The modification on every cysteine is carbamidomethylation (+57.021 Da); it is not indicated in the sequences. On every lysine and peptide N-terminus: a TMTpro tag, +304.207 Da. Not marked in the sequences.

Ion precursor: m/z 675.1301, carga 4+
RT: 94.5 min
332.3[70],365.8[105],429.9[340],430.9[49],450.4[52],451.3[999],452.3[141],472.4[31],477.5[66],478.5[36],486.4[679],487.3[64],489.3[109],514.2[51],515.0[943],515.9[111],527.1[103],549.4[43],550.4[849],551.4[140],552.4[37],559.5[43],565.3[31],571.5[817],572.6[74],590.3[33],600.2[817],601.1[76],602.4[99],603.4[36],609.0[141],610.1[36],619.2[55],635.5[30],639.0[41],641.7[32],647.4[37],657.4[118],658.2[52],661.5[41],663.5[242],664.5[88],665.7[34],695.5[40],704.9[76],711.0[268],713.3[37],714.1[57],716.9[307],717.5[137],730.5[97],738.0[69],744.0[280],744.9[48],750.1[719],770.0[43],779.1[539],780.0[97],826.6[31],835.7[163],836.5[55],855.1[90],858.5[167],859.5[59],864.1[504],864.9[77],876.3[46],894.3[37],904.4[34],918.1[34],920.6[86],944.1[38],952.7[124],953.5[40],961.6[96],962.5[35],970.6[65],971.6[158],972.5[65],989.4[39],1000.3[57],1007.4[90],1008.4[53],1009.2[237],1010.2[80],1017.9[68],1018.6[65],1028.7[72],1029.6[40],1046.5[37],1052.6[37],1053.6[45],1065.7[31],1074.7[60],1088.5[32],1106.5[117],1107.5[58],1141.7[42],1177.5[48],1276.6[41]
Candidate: AILQQLGLN(+0.98)STCDDSILVK
Probability correct: 85%
Runners-up: something unlisted - 15%
Elemental formula: C105[13C]14H203N25[15N]4O38S; Mass error: -0.1 ppm; Observed mass: 2696.491 Da
Fragment assignments:
- 365.8: b4²⁺
- 429.9: b5²⁺
- 451.3: y1
- 452.3: y1+i
- 486.4: b6²⁺
- 489.3: b2
- 515.0: b7²⁺
- 550.4: y2
- 551.4: y2+i
- 571.5: b8²⁺
- 602.4: b3
- 603.4: b3+i
- 663.5: y3
- 664.5: y3+i
- 730.5: b4
- 779.1: y11²⁺
- 835.7: y12²⁺
- 855.1: y13-H2O²⁺
- 858.5: b5
- 859.5: b5+i
- 864.1: y13²⁺
- 920.6: y14²⁺
- 952.7: b15-H2O²⁺
- 961.6: b15²⁺ or y6-NH3
- 971.6: b6
- 972.5: b6+i
- 1009.2: b16-H2O²⁺
- 1028.7: b7
- 1029.6: b7+i
- 1141.7: b8

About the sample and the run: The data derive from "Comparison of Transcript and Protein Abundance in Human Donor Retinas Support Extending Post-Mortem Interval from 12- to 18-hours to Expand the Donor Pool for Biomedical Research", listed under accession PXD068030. Material from Homo sapiens was analysed. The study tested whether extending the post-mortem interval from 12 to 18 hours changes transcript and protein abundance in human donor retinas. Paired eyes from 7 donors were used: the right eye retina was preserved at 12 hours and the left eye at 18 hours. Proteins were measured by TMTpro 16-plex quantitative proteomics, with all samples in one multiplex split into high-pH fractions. Experimental condition: material: retina (macular punch inferior to fovea); mixed in multiplex: post-mortem interval 12 h and 18 h, 7 donors; fraction: high pH fraction 32% acetonitrile. Cleavage enzyme: trypsin. These are CID spectra acquired on Orbitrap Eclipse. MS2 resolution: low (0.5 m/z tolerance).